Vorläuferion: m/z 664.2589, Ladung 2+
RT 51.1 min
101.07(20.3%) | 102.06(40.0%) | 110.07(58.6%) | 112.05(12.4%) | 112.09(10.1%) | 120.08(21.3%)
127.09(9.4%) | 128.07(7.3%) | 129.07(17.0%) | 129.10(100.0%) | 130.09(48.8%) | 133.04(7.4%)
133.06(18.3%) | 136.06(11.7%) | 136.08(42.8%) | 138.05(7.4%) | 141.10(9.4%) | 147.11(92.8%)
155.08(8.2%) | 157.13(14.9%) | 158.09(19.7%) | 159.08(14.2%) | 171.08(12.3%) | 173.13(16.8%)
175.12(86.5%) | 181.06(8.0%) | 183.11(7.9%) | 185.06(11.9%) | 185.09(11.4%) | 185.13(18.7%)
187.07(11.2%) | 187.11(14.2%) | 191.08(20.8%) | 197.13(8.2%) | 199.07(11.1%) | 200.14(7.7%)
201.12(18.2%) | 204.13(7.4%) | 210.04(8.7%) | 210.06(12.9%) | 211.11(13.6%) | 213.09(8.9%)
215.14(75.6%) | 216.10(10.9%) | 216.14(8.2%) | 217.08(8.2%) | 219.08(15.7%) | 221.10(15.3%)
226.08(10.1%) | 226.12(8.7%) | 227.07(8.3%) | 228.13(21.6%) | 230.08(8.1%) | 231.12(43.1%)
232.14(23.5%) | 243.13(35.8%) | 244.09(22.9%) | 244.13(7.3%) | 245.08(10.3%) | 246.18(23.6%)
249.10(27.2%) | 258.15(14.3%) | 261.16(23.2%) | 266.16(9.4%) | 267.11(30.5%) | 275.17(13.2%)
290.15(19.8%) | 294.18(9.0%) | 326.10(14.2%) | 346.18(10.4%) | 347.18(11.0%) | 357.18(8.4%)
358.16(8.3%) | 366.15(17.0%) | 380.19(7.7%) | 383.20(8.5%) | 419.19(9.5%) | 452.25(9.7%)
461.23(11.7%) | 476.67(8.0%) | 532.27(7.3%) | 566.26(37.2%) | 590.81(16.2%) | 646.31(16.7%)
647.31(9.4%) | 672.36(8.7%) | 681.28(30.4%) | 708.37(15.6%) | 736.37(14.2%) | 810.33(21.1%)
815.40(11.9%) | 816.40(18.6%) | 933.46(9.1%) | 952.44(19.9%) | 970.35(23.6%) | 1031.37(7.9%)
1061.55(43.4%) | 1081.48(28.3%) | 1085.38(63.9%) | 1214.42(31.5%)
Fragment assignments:
175.12	y1
290.15	y2
419.19	y3
566.26	y4
681.28	y5
810.33	y6
970.35	y7
1085.38	y8
1214.42	y9
243.13	b2
358.16	b3
158.09	y1-NH3
476.67	y7-H2O 2+
215.14	a2
102.06	imm. E
112.09	imm. R-NH3
120.08	imm. F
133.04	imm. C(cam)
Best hit: IEDC[Carbamidomethyl]EDFEDR
Probability: 0.99
Calculated monoisotopic mass: 1326.5034 Da | Backbone bonds with an ion: 9 of 9 | Neutral mass: 1326.503 Da

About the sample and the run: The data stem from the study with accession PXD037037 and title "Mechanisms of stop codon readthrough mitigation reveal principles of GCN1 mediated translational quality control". The study covers Caenorhabditis elegans and Homo sapiens. The digestion used trypsin. Instrument: Q Exactive HF; fragmentation: HCD.